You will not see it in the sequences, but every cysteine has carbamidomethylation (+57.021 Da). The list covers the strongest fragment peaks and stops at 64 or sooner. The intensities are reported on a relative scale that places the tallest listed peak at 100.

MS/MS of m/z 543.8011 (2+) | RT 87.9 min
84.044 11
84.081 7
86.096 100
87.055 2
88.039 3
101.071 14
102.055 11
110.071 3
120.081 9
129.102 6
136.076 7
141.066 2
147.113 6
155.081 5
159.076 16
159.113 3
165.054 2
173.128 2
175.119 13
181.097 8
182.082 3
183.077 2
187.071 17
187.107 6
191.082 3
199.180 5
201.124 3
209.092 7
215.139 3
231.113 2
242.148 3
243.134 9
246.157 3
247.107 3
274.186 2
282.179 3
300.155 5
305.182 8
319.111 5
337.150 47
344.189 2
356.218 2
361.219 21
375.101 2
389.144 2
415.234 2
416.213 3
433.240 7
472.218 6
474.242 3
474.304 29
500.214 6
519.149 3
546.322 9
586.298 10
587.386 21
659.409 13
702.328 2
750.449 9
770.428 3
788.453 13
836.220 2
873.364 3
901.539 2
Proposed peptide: [Gln->pyro-Glu]-QPQYIISVR, 0.99
Modified residues: cyclisation to pyroglutamate on the N-terminus
Error: +0.6 ppm
Share of listed intensity explained: 59%
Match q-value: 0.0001
Organism: Helicobacter pylori
Precursor neutral mass: 1085.588 Da
Labelled peaks:
a1 84.044
immonium L/I 86.096
immonium Q 101.071
immonium Y 136.076
internal SV-CO 159.113
internal IS-CO 173.128
y1 175.119
a2 181.097
internal SV 187.107
b2-H2O 191.082
internal IS 201.124
b2 209.092
y2 274.186
b3 337.150
y3-NH3 344.189
y3 361.219
a4 472.218
y4 474.304
b4 500.214
y5 587.386
y6 750.449
Likely interfering peptide: DALELLQSAK [z=2] - y1 147.113, b2 187.071, b3 300.155, y3 305.182, y4 433.240, y5 546.322, y6 659.409, y7 788.453, y8 901.539

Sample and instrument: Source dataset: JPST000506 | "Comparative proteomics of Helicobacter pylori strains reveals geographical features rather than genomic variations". Sample conditions: organism: Helicobacter pylori. enzyme=trypsin.